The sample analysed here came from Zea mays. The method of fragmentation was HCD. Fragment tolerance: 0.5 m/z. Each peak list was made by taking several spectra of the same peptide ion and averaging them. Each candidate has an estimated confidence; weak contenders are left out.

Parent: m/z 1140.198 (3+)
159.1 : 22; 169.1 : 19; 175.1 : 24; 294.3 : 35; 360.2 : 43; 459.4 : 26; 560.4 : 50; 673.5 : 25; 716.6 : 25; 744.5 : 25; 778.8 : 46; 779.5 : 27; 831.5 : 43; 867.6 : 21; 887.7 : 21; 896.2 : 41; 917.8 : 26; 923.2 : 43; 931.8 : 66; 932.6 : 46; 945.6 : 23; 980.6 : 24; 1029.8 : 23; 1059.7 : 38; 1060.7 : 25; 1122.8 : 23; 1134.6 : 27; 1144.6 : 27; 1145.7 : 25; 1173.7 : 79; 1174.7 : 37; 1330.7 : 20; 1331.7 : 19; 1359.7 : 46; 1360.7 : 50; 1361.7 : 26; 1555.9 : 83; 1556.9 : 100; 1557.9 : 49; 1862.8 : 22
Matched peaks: y1 175.1 | y3 360.2 | y4 459.4 | y5 560.4 | y6 673.5 | y7 744.5 | y8 831.5 | y9 945.6 | y10 1059.7 | y11 1174.7 | y12 1360.7 | y14 1556.9 | b2 294.3 | b17^2 896.2 | b18 1862.8 | b18^2 931.8 | b19^2 980.6 | b20^2 1029.8 | b21^2 1122.8 | b17-H2O^2 887.7 | b18-H2O^2 923.2 | prec-H2O^3 1134.6 | immonium W 159.1 | y10 13C 1060.7 | y12 13C 1361.7 | y14 13C 1557.9
Best match: HRPSSGSN(deam)SSFWTTNSGAPVWN(deam)NNSALTVGQR
Probability correct: 0.30
Other possibilities: HRPSSGSNSSFWTTN(deam)SGAPVWN(deam)NNSALTVGQR 0.30; HRPSSGSN(deam)SSFWTTNSGAPVWNN(deam)NSALTVGQR 0.15; HRPSSGSNSSFWTTN(deam)SGAPVWNN(deam)NSALTVGQR 0.15
The site of the modification is ambiguous.
Source protein: Catalase isozyme 1 (CAT1, P18122)
Residues: 6-37